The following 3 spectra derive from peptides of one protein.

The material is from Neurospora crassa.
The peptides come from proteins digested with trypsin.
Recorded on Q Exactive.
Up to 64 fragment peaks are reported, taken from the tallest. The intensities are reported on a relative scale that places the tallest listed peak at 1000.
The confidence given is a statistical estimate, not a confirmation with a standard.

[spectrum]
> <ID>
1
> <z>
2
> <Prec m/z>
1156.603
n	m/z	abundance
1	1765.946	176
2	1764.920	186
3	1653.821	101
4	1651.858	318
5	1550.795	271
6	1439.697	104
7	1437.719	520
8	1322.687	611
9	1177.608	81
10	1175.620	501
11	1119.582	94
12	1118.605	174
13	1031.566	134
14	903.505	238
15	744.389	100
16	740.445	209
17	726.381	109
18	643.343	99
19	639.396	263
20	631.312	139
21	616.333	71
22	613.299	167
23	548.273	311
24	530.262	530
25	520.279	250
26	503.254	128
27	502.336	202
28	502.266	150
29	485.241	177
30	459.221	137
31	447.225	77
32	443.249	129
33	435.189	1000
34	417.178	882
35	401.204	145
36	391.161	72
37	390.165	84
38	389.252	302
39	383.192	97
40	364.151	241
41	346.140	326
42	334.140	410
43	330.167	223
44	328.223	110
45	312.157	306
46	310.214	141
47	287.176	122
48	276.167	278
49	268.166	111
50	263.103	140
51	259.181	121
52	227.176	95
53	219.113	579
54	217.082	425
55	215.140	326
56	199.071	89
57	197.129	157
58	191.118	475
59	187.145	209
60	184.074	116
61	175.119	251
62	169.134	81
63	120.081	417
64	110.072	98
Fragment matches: 175.119 (y1), 276.167 (y2), 389.252 (y3), 502.336 (y4), 639.396 (y5), 740.445 (y6), 903.505 (y7), 1031.566 (y8), 1118.605 (y9), 1175.620 (y10), 1322.687 (y11), 1437.719 (y12), 1550.795 (y13), 1651.858 (y14), 1764.920 (y15), 219.113 (b2), 334.140 (b3), 435.189 (b4), 548.273 (b5), 417.178 (b4-18), 530.262 (b5-18), 643.343 (b6-18), 744.389 (b7-18), 1119.582 (b10-18), 191.118 (a2), 520.279 (a5), 187.145 (internal TI-28), 197.129 (internal TI-18), 199.071 (internal DT-18), 215.140 (internal TI), 217.082 (internal DT), 227.176 (internal IL), 263.103 (internal FD), 310.214 (internal TIL-18), 312.157 (internal DTI-18), 328.223 (internal TIL), 330.167 (internal DTI), 346.140 (internal FDT-18), 364.151 (internal FDT), 443.249 (internal DTIL), 110.072 (H immonium), 120.081 (F immonium)
Likeliest peptide: AFDTILTLDFGSQYTHLITR - firm, 99%

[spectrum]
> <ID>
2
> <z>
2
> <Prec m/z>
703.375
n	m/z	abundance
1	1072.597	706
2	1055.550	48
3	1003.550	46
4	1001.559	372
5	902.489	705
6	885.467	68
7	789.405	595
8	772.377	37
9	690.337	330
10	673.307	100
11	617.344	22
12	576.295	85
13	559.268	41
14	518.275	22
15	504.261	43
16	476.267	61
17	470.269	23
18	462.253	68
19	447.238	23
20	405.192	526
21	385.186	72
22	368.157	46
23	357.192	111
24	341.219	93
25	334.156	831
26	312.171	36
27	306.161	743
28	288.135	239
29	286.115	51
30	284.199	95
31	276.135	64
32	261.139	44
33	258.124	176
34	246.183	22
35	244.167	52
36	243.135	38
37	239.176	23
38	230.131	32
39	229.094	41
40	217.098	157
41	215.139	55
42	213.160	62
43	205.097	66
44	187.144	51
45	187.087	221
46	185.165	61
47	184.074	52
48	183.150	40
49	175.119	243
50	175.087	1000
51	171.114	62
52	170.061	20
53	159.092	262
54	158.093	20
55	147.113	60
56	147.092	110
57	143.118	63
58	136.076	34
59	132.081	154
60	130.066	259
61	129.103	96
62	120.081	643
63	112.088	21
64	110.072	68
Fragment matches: 175.119 (y1), 306.161 (y2), 462.253 (y4), 576.295 (y5), 690.337 (y6), 789.405 (y7), 902.489 (y8), 1001.559 (y9), 1072.597 (y10), 334.156 (b2), 405.192 (b3), 504.261 (b4), 617.344 (b5), 158.093 (y1-17), 559.268 (y5-17), 673.307 (y6-17), 772.377 (y7-17), 885.467 (y8-17), 476.267 (a4), 143.118 (internal AV-28), 171.114 (internal AV), 185.165 (internal VL-28), 213.160 (internal VL), 229.094 (internal NN), 230.131 (internal WA-28), 258.124 (internal WA), 284.199 (internal AVL), 286.115 (internal NNG), 357.192 (internal WAV), 385.186 (internal VNNG), 112.088 (R-17 immonium), 120.081 (F immonium), 159.092 (W immonium)
Likeliest peptide: FWAVLVNNGVMR - firm, 99%

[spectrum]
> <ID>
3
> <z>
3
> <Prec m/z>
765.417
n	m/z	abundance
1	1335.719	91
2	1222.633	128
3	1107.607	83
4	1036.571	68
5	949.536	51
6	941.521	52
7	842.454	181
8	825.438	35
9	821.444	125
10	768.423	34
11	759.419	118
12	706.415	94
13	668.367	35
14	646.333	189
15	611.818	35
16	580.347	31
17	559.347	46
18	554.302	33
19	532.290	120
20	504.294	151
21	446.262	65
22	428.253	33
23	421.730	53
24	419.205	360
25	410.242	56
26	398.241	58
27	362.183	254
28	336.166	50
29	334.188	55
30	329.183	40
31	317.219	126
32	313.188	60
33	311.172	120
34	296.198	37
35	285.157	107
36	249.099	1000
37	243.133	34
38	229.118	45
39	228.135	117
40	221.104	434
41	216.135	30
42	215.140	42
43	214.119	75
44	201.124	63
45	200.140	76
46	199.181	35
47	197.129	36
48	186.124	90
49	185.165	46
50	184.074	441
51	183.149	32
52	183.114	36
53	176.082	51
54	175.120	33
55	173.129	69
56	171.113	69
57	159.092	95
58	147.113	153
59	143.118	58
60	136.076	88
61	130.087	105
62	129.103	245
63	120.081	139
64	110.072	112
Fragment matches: 147.113 (y1), 317.219 (y3), 446.262 (y4), 559.347 (y5), 706.415 (y6), 821.444 (y7), 949.536 (y8), 1036.571 (y9), 1107.607 (y10), 554.302 (y10(2+)), 1222.633 (y11), 611.818 (y11(2+)), 1335.719 (y12), 668.367 (y12(2+)), 768.423 (y14(2+)), 249.099 (b2), 362.183 (b3), 419.205 (b4), 532.290 (b5), 646.333 (b6), 759.419 (b7), 129.103 (y1-18), 130.087 (y1-17), 428.253 (y4-18), 842.454 (b8-18), 421.730 (b8-18(2+)), 941.521 (b9-18), 221.104 (a2), 334.188 (a3), 504.294 (a5), 143.118 (internal LG-28), 171.113 (internal LG), 173.129 (internal TV-28), 183.114 (internal TV-18), 197.129 (internal LT-18), 200.140 (internal IN-28), 201.124 (internal TV), 215.140 (internal LT), 216.135 (internal SK), 228.135 (internal IN), 229.118 (internal ID), 243.133 (internal LE), 285.157 (internal GIN), 311.172 (internal NLT-18), 329.183 (internal NLT), 398.241 (internal LGIN), 110.072 (H immonium), 120.081 (F immonium)
Likeliest peptide: (pyro)-QHLGINLTVIDASKDFLEGLK - firm, 99%

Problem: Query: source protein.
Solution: GMP synthase [glutamine-hydrolyzing] (gua-3, Q7S4T9).

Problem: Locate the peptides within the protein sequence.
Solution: AFDTILTLDFGSQYTHLITR (13-32), FWAVLVNNGVMR (260-271), QHLGINLTVIDASKDFLEGLK (284-304).

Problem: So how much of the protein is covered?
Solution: Covered residues: 53/543 (10%).